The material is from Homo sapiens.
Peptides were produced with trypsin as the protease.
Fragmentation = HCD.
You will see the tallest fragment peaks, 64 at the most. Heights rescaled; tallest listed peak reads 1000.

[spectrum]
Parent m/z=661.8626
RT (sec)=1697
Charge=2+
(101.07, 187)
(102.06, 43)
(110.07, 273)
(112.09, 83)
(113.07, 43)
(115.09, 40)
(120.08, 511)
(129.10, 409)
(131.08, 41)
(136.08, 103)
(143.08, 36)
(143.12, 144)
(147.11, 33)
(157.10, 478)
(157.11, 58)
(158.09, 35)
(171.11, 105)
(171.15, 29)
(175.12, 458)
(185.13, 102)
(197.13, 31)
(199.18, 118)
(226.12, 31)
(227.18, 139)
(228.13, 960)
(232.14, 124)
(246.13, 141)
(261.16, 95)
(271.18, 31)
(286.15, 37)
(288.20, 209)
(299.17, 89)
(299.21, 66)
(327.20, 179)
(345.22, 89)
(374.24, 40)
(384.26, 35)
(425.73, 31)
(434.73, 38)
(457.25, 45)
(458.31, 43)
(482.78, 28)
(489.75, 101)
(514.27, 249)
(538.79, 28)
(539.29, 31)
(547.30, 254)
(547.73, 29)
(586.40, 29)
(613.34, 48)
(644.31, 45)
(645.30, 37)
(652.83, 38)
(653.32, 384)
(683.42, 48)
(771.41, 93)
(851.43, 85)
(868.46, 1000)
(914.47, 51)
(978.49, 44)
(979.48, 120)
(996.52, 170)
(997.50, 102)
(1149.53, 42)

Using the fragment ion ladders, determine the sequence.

Precursor m/z 661.8626 at 2+ works out to 1321.711 Da neutral mass.

Stepping through the y ions from the C-terminus, beginning from water plus a proton (19.018):
y1 175.12: +156.10 = R
y2 232.14: +57.02 = G
y4 457.25: +225.11 = a gap (could be P + Q, in either order)
y5 514.27: +57.02 = G
y6 613.34: +99.07 = V
y8 771.41: +158.07 = a gap (could be A + S, or G + T, in either order)
y9 868.46: +97.05 = P
y10 996.52: +128.06 = Q
MH+ - last y ion: 326.20 = an unassigned stretch

Reading from the N-terminal end, the b series starts at a proton (1.007):
b? 157.10: +156.09 = a gap (could be R, or G + V, in either order)
b? 228.13: +71.03 = A
b? 327.20: +99.07 = V

Result: (156.09 Da)AVQP(158.07 Da)VG(225.11 Da)GR, incomplete where a mass is shown.

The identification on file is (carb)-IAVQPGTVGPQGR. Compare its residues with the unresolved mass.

(carb)-I weighs 156.090, for the gap of 156.09.
GT weighs 158.069, for the gap of 158.07.
PQ weighs 225.111, for the gap of 225.11.
Calculated mass 1321.710 Da; observed 1321.711 Da.

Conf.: 99%
Peaks accounted for: 175.12 = y1 +R, 232.14 = y2 +G, 457.25 = y4 +PQ, 514.27 = y5 +G, 613.34 = y6 +V, 771.41 = y8 +GT, 868.46 = y9 +P, 434.73 = y9++, 996.52 = y10 +Q, 157.10 = b1 +(carb)-I, 228.13 = b2 +A, 327.20 = b3 +V, 157.11 = y1-H2O, 158.09 = y1-NH3, 851.43 = y9-NH3, 425.73 = y9-H2O++, 489.75 = y10-H2O++, 539.29 = y11-H2O++, 129.10 = a1, 299.21 = a3, 143.12 = int(AV-CO), 171.11 = int(AV), 226.12 = int(QP), 299.17 = int(AVQ), 101.07 = Q immonium, 112.09 = R-NH3 immonium